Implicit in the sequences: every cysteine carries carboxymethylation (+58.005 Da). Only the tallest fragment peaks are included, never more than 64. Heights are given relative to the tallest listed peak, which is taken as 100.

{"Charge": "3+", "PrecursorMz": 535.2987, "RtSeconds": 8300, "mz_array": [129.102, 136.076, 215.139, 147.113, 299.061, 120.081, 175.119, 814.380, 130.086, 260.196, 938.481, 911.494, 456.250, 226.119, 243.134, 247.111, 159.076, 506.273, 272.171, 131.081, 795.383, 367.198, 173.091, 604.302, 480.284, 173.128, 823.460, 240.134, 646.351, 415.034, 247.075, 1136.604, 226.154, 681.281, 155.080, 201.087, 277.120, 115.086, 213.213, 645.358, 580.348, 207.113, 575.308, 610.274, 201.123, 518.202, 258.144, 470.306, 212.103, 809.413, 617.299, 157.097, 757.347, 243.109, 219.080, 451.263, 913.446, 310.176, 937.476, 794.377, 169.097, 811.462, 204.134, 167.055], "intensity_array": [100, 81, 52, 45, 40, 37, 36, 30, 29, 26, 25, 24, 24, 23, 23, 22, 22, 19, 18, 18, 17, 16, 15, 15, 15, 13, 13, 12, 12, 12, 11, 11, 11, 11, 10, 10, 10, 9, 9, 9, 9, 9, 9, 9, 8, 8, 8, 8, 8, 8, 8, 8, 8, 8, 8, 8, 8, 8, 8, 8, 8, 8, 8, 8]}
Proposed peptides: {"LEPKPQPPLAEAASR": "highly likely"}
Modifications: none
Monoisotopic mass: 1602.8730 Da
Error: +0.8 ppm
Bond coverage: 5 of 14
Precursor neutral mass: 1602.874 Da
Identified fragments: 215.139 = a2; 175.119 = y1; 911.494 = y9; 456.250 = y9²⁺; 243.134 = b2; 604.302 = y6; 1136.604 = y11

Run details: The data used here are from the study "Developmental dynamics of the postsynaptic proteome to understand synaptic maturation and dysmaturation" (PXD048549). Organisms in this study: Callithrix jacchus and Mus musculus. The sample: health: normal; time: adult; extract: postsynaptic density fraction. The proteins had been digested by trypsin. For these measurements the instrument was Q Exactive HF-X and fragmentation was done by HCD.